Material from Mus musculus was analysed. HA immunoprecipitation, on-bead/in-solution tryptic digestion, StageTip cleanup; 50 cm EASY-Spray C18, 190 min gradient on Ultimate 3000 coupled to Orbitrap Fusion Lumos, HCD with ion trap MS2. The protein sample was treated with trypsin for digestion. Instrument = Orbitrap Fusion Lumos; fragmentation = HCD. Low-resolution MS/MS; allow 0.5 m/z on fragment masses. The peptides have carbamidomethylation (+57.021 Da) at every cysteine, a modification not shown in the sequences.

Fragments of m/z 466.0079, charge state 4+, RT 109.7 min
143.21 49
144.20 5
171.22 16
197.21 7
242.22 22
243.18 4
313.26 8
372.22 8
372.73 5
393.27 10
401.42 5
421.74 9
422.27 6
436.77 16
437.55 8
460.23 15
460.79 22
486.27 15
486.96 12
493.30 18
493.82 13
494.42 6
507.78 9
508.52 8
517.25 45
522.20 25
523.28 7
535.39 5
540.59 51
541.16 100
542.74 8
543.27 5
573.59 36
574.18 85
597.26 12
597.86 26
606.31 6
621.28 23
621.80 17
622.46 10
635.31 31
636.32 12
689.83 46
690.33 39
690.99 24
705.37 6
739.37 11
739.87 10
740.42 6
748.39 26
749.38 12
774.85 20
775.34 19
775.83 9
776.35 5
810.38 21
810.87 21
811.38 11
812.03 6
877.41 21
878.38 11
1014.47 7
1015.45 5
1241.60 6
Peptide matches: {"AAVAAVHGAVHELLEFAR": "99%"}
Mods: none; Formula: C84H133N25O23; Error: +1.0 ppm; Bond coverage: 12 of 17; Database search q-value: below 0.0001; Protein: Breast cancer anti-estrogen resistance protein 1 (Bcar1, Q61140); Location: 510-527; Neutral mass: 1860.002 Da; Order not fixed by the main ion series: G8-V10, E12-L13, F16-R18
Labelled peaks:
143.21 49 b2
144.20 5 ?
171.22 16 ?
197.21 7 y3++
242.22 22 b3
243.18 4 ?
313.26 8 b4
372.22 8 ?
372.73 5 ?
393.27 10 y3
401.42 5 ?
421.74 9 ?
422.27 6 ?
436.77 16 ?
437.55 8 ?
460.23 15 y12+++
460.79 22 ?
486.27 15 ?
486.96 12 ?
493.30 18 ?
493.82 13 ?
494.42 6 ?
507.78 9 y8++
508.52 8 ?
517.25 45 y14+++
522.20 25 y4
523.28 7 y4 iso1
535.39 5 ?
540.59 51 y15+++
541.16 100 ?
542.74 8 ?
543.27 5 ?
573.59 36 y16+++
574.18 85 ?
597.26 12 y17+++
597.86 26 ?
606.31 6 ?
621.28 23 y11++
621.80 17 ?
622.46 10 ?
635.31 31 y5
636.32 12 y5 iso1
689.83 46 y12++
690.33 39 ?
690.99 24 ?
705.37 6 ?
739.37 11 y13++
739.87 10 ?
740.42 6 ?
748.39 26 y6 or b9
749.38 12 ?
774.85 20 y14++
775.34 19 ?
775.83 9 ?
776.35 5 ?
810.38 21 y15++
810.87 21 ?
811.38 11 ?
812.03 6 ?
877.41 21 y7
878.38 11 y7 iso1
1014.47 7 y8
1015.45 5 y8 iso1
1241.60 6 y11